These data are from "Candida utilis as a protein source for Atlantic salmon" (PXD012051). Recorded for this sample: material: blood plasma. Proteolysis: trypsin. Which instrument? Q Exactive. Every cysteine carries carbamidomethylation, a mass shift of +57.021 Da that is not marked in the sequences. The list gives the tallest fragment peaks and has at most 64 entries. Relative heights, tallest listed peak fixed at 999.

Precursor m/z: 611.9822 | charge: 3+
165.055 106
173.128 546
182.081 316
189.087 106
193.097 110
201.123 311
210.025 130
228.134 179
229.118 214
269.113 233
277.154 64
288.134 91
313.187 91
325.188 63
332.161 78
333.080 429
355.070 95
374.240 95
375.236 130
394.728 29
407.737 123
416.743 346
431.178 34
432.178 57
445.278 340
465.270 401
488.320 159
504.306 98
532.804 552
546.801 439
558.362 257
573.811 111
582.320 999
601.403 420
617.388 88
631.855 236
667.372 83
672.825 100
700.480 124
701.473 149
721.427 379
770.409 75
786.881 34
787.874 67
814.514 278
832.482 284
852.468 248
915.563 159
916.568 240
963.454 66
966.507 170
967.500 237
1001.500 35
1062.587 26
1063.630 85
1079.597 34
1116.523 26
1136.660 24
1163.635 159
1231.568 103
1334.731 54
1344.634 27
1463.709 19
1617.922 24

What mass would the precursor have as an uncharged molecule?
1832.925 Da, where the mass equals 3 times (m/z − 1.00728).

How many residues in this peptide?
A total of 16 residues.

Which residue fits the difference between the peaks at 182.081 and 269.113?
The spacing comes out at 87.032. That corresponds to serine (S), residue mass 87.032.

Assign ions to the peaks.
y1 +Y at 182.081, y2 +S at 269.113, b4 at 504.306, b5 +L at 617.388, b7 +TN at 832.482, b7(2+) at 416.743, b8(2+) +P at 465.270, b9(2+) +Y at 546.801, b10 +A at 1163.635, b10(2+) at 582.320, b11(2+) +V at 631.855, b12(2+) +A at 667.372, b7-18(2+) at 407.737, b10-17(2+) at 573.811, int. PYA at 332.161

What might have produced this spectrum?
1. RLPHLTNPYAVAMTSY (prob. 99%)

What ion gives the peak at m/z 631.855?
mz=631.855; ion=b11(2+); description=the first 11 residues (RLPHLTNPYAV), charge 2+

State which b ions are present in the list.
b4, b5, b7, b8, b9, b10, b11 and b12.

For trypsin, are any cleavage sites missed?
1, namely after R1.

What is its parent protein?
Complement C3 (LOC106595495, A0A1S3QRL5), residues 1180 to 1195; the same sequence is also encoded elsewhere (other genes: 3).